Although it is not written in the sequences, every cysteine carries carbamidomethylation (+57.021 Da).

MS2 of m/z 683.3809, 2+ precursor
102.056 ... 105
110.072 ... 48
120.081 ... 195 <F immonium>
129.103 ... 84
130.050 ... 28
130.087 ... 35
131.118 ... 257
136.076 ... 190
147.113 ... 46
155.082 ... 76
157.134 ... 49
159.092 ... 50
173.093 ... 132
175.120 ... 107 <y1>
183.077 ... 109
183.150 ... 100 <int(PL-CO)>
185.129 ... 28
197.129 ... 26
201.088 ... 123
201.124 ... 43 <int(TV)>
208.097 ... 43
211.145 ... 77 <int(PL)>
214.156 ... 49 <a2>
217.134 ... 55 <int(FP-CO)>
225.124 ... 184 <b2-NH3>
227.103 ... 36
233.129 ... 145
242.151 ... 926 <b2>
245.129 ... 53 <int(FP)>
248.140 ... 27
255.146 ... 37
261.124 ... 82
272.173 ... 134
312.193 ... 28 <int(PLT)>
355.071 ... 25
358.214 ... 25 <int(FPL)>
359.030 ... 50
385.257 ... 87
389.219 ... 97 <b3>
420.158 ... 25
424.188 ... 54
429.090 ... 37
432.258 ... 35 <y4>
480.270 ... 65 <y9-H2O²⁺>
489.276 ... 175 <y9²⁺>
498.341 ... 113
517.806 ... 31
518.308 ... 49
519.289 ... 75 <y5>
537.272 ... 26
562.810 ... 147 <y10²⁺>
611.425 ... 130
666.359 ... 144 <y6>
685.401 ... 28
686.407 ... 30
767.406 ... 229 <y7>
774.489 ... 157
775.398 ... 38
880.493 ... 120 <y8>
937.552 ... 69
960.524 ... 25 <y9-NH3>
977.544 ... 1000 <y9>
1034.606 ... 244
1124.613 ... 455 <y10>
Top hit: LQFPLTFSGTVR
Match confidence: 99%
PTMs: none
Molecular formula: C64H100N16O17
Calculated monoisotopic mass: 1364.7452 Da
Matched intensity: 59%
From protein: Transmembrane protease serine 4 (TMPRSS4, Q9NRS4)
Location: 296-307
Neutral mass: 1364.747 Da
Residues the ladder does not order: L1-Q2, G9-V11
Another precursor seems to contribute: EAEPYYLLLPR (2+), giving b2 201.088, y2 272.173, y3 385.257, y4 498.341, y5 611.425, y6 774.489, y7 937.552, y8 1034.606

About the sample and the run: Sampled organism(s): Homo sapiens. Sample details: material: bladder tissue; method: LC-MS/MS, Q Exactive HF. The protease used was trypsin. Fragmentation was done with HCD.